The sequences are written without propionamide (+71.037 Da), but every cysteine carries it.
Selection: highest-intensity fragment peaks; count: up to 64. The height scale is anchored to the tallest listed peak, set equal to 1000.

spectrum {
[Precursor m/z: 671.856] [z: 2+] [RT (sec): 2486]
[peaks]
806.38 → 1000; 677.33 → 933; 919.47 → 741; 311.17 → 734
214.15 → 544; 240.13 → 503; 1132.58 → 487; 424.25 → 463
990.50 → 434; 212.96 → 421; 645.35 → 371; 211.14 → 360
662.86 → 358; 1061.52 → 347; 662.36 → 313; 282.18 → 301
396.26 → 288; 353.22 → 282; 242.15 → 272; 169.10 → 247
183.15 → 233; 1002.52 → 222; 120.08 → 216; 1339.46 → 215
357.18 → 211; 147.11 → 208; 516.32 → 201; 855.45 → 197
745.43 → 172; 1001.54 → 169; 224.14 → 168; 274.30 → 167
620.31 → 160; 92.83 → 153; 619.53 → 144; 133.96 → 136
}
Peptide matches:
  LPAAAIEGPAYNR, probability 99%
Elemental formula: C60H95N17O18 | Monoisotopic mass: 1341.7041 Da | Intensity explained: 64% | Cleavages seen: 7 of 12 | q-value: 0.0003 | Source protein: Heat shock protein beta-1 (HSPB1, Q3T149) | Protein's organism: Bos taurus | Peptide ends: one end was not made by the enzyme | Order not shown by the fragments: L1-P2, P9-R13
What each peak is: y7 = 806.38, y6 = 677.33, y8 = 919.47, int(PAAA) = 311.17, int(PAA) = 240.13, y11 = 1132.58, b5 = 424.25, y9 = 990.50, b2 = 211.14, parent-18^2+ = 662.86, y10 = 1061.52, b3 = 282.18, a5 = 396.26, b4 = 353.22, int(PA) = 169.10, a2 = 183.15, y5 = 620.31

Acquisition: The specimen is from Bos taurus. Experimental condition: strain: German Holstein; material: kidney cortex and medulla; medium: total mixed ration, 15% crude protein. Proteins were cut into peptides with trypsin. Instrument: Q Exactive HF.